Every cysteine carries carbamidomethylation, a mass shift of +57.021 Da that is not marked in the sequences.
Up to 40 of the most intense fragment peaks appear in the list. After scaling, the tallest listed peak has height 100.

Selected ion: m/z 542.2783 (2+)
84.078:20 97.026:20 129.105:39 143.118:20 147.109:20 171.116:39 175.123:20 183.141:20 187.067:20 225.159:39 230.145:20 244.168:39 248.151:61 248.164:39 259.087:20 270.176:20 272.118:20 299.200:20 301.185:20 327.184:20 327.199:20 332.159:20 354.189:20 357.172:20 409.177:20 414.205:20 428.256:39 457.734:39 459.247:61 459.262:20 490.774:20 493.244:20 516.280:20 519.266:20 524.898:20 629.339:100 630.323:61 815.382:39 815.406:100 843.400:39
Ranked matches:
1) KLYCVGDTK (90%)
Modifications: only the fixed ones
Formula: C47H78N12O15S
Calculated mass: 1082.5430 Da
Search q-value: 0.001
Observed mass: 1082.542 Da
Residues the ladder does not order: K1-C4, V5-D7
Fragment assignments:
m/z 84.078: imm. K-NH3
m/z 129.105: y1-H2O
m/z 147.109: y1
m/z 225.159: b2-NH3
m/z 230.145: y2-H2O
m/z 248.164: y2
m/z 519.266: y5

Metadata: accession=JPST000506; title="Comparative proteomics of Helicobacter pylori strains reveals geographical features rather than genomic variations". Experimental condition: organism: Helicobacter pylori. The protein sample was treated with trypsin for digestion.